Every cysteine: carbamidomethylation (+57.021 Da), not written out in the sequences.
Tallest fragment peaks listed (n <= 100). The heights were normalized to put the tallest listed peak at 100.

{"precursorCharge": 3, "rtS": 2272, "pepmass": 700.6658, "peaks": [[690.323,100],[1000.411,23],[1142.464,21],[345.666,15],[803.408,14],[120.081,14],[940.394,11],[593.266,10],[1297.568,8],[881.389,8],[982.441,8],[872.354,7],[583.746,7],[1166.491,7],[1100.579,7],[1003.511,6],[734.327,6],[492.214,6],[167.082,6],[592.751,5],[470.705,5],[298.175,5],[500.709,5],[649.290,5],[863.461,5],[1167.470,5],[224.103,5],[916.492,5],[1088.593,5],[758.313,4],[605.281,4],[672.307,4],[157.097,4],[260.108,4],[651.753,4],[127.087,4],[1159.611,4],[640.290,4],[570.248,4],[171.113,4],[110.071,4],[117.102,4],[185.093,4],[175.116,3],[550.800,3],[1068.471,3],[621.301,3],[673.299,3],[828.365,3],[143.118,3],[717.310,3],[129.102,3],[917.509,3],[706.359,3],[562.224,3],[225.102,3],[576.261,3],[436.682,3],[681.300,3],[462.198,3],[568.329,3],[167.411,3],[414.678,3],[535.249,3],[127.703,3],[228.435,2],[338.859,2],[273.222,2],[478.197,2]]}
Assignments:
- 110.071: immonium H
- 120.081: immonium F
- 129.102: y1-H2O
- 157.097: internal PS-CO
- 167.082: internal PS-H2O
- 185.093: internal PS
- 298.175: internal PSL
- 345.666: y6++
- 436.682: b8++
- 492.214: b5
- 500.709: b9++
- 550.800: y10++
- 583.746: b11-H2O++
- 592.751: b11++
- 593.266: y5
- 640.290: b12-H2O++
- 649.290: b12++
- 672.307: y6-H2O
- 673.299: y6-NH3
- 690.323: y6
- 758.313: b7
- 803.408: y7
- 872.354: b8
- 916.492: y8
- 1000.411: b9
- 1003.511: y9
- 1100.579: y10
- 1166.491: b11-H2O
- 1167.470: b11-NH3
- 1297.568: b12
Likeliest peptide: GDFTAHENQPSLLPTGCQK
Probability: 99%
Also possible: nothing close
Modifications: only the fixed ones | Elemental formula: C89H138N26O31S | Monoisotopic mass: 2098.9742 Da | Intensity explained: 63% | Bonds covered: 9 of 18 | Protein: Torsin-1A-interacting protein 1 (Tor1aip1, Q5PQX1) | Residues whose order the peaks leave open: G1-A5, H6-E7, T15-K19

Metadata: The sample originates from Rattus norvegicus. The study profiles the proteins in two decellularized rat-derived scaffolds to judge their capacity to induce vascular regeneration as vascular grafts. It compares a decellularized polycaprolactone fiber skeleton reinforced biotube with decellularized thoracic artery using label-free proteomics. Enzyme used for proteolysis: trypsin. Instrument and fragmentation method: Orbitrap Fusion, HCD.